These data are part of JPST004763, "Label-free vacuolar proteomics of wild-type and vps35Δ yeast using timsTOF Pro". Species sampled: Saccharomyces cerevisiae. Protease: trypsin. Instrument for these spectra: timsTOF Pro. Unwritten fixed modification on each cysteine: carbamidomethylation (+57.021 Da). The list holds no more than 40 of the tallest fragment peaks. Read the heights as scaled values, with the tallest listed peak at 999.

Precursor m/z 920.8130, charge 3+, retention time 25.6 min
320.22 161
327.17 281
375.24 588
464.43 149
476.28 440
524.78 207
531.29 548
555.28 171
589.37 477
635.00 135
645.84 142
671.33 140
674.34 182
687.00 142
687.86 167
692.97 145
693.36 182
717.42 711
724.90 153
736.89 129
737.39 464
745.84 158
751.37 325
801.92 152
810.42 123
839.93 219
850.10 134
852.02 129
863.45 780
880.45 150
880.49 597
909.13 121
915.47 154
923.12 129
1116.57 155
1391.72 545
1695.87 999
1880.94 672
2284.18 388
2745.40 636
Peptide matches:
#1 IVM[+15.9949]GLYGLTTPQTVENFYQLTISR | good, 90%
Modifications: oxidation on M3 | Precursor mass error: -1.2 ppm | Matched intensity: 54% | Backbone bonds with an ion: 9 of 23 | Protein match: Peptidyl-prolyl cis-trans isomerase D (CPR5, P35176) | Residues: 50-73 | Species: Saccharomyces cerevisiae | Measured neutral mass: 2759.417 Da | Order not shown by the fragments: I1-Y6, G7-L8, P11-T13, V14-F17, I22-R24
Fragment matches: y3 +ISR (375.24), y4 +T (476.28), y5 +L (589.37), y6 +Q (717.42), y7 +Y (880.49), y14 (1695.87), b6 (693.36), b8 +GL (863.45), b13 (1391.72), b17 (1880.94), y14-NH3(2+) (839.93), internal TPQ (327.17), internal PQTVE (555.28)